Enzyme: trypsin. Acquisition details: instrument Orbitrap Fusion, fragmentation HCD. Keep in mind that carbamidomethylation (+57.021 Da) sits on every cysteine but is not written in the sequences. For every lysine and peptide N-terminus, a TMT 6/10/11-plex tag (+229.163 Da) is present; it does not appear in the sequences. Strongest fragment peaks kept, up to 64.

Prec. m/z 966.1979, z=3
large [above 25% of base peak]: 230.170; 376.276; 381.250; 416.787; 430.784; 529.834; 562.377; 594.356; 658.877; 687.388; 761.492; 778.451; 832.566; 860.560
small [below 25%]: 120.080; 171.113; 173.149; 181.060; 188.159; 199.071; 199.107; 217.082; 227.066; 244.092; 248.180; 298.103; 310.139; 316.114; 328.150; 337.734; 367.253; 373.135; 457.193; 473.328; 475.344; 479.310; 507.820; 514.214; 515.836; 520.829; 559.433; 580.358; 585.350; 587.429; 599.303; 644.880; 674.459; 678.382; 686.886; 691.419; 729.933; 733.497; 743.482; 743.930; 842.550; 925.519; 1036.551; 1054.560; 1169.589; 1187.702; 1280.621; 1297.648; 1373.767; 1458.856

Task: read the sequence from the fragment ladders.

The precursor m/z of 966.1979 at charge 3+ translates to a neutral mass of 2895.572 Da.

From the C-terminus, the y series, with water plus one proton (19.018) as its origin:
y1 376.276: +357.258 = K(+229.16)
y2 475.344: +99.068 = V
y3 562.377: +87.033 = S
y4 691.419: +129.042 = E
y5 778.451: +87.032 = S
y6 925.519: +147.068 = F
y7 1054.560: +129.041 = E
y8 1169.589: +115.029 = D
y9 1297.648: +128.059 = Q
Gap from the last y ion to MH+: 1598.93 = an open gap

b series read N-terminus first; origin at a proton (1.007):
b1 587.429: +586.422 = K(+229.16) with the terminal +229.16
b2 674.459: +87.030 = S
b3 761.492: +87.033 = S
b4 860.560: +99.068 = V
b 1187.702: +327.142 = an open gap
b 1373.767: +186.065 = a gap that could be W, or A + D, or E + G

Across the two ladders, b 1373.767 to the complement of y 1297.648: 226.17 = possibly L/I + L/I

The steps fix KSSV{327.142}{186.065}{226.17}QDEFSESVK, where a mass stands for residues that they leave open.

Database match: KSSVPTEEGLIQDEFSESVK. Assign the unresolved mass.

- PTE: calculated 327.143, observed 327.142
- EG: calculated 186.064, observed 186.065
- LI: calculated 226.168, observed 226.17
Total: 2895.569 Da calculated, 2895.572 Da from the precursor.

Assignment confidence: very high, 99%
Fragment ions:
- y1, 376.276
- y2, 475.344
- y3, 562.377
- y4, 691.419
- y5, 778.451
- y6, 925.519
- y7, 1054.560
- y8, 1169.589
- y9, 1297.648
- b1, 587.429
- b2, 674.459
- b2^2, 337.734
- b3, 761.492
- b3^2, 381.250
- b4, 860.560
- b4^2, 430.784
- b5^2, 479.310
- b6^2, 529.834
- b7, 1187.702
- b7^2, 594.356
- b8^2, 658.877
- b9, 1373.767
- b9^2, 687.388
- b10^2, 743.930
- y7-H2O, 1036.551
- y9-NH3, 1280.621
- b3-H2O, 743.482
- b4-H2O, 842.550
- b6-H2O^2, 520.829
- b7-H2O^2, 585.350
- b9-H2O^2, 678.382
- a1, 559.433
- a3, 733.497
- a4, 832.566
- int(GL), 171.113
- int(SE-H2O), 199.071
- int(PT), 199.107
- int(SE), 217.082
- int(QD), 244.092
- int(EEG-H2O), 298.103
- int(PTE-H2O), 310.139
- int(EEG), 316.114
- int(PTE), 328.150
- int(QDE), 373.135
- int(PTEE), 457.193
- int(PTEEG), 514.214
- F immonium, 120.080
- tag ion, 230.170